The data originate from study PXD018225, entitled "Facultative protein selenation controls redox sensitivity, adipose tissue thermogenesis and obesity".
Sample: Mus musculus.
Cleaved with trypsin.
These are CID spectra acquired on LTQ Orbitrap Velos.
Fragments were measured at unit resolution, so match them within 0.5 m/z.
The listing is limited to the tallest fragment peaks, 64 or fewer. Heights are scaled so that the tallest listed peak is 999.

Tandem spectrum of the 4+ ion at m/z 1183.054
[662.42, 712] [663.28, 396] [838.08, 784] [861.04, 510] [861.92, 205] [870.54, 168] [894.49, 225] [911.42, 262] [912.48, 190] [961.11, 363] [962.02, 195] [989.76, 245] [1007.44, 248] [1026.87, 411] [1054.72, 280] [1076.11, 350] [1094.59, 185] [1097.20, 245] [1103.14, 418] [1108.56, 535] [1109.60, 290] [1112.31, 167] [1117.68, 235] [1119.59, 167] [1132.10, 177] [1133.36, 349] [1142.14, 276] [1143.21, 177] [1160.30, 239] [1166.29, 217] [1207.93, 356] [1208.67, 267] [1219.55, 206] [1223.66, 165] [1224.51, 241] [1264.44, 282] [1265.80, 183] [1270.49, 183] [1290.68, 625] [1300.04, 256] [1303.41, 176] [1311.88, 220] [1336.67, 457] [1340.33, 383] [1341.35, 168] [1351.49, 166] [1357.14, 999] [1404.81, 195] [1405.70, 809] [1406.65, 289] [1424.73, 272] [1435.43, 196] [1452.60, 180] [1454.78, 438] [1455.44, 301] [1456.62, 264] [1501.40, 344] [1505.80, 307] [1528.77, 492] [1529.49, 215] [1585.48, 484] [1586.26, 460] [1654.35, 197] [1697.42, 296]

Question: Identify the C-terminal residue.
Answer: Arginine [R].

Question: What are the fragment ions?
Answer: y6 (662.42) | y10 (1108.56) | y18²⁺ (1054.72) | y19²⁺ (1112.31) | y25²⁺ (1454.78) | y27²⁺ (1585.48) | y29²⁺ (1697.42) | y29³⁺ (1132.10) | b6 (894.49) | b7 (1007.44) | b8 (1094.59) | b10 (1336.67) | b13²⁺ (838.08) | b14²⁺ (911.42) | b15²⁺ (961.11) | b16²⁺ (1026.87) | b17²⁺ (1076.11) | b18²⁺ (1133.36) | b21²⁺ (1311.88) | b29³⁺ (1207.93) | y28³⁺ or y19-H2O²⁺ (1103.14) | y11 or b9 (1223.66) | y6+i (663.28) | y10+i (1109.60)

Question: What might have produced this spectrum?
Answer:
#1 [TMT6plex]-FAESTEISELSHNFVMVNLEDEEEPRDEDFSPDGGYIPR (0.99)